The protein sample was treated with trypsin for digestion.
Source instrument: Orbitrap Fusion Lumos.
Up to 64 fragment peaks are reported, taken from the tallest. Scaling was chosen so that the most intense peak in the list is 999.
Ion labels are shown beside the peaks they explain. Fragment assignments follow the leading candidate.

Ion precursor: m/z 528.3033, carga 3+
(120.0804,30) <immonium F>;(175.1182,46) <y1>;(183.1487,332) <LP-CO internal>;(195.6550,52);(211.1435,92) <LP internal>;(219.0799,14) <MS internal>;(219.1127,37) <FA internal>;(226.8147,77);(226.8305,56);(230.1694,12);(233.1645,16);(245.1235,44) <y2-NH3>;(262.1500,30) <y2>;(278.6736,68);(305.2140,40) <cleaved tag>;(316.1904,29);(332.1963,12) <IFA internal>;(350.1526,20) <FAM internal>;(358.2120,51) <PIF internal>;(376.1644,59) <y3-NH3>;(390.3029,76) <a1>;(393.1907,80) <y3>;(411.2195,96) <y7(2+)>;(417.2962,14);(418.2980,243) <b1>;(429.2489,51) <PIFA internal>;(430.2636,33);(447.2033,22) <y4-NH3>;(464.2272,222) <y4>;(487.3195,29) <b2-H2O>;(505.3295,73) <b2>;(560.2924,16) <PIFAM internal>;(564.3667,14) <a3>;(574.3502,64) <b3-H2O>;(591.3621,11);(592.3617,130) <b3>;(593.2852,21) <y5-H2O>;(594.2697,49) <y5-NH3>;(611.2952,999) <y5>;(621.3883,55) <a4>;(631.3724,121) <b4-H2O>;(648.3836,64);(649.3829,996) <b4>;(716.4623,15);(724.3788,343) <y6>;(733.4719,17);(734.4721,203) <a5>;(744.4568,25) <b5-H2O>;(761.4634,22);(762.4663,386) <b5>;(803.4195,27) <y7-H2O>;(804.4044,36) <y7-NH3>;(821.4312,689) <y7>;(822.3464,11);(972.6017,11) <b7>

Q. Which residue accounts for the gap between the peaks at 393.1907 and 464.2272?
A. The gap amounts to 71.0365; the matching residue is alanine (A) at residue mass 71.0371.

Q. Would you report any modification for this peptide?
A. Yes. Reportable: a TMTpro tag on the N-terminus.

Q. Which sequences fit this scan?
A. (+304.21)-ISSGLPIFAMSR [99%]

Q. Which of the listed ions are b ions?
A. b1, b2, b3, b4, b5 and b7.

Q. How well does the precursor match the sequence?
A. The theoretical value, m/z 528.3031, yields a relative error of +0.5 ppm.

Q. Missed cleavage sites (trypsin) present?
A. None present.

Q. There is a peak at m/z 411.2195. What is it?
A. You are looking at y7(2+) at m/z 411.2195, which corresponds to the last 7 residues (PIFAMSR), charge 2+.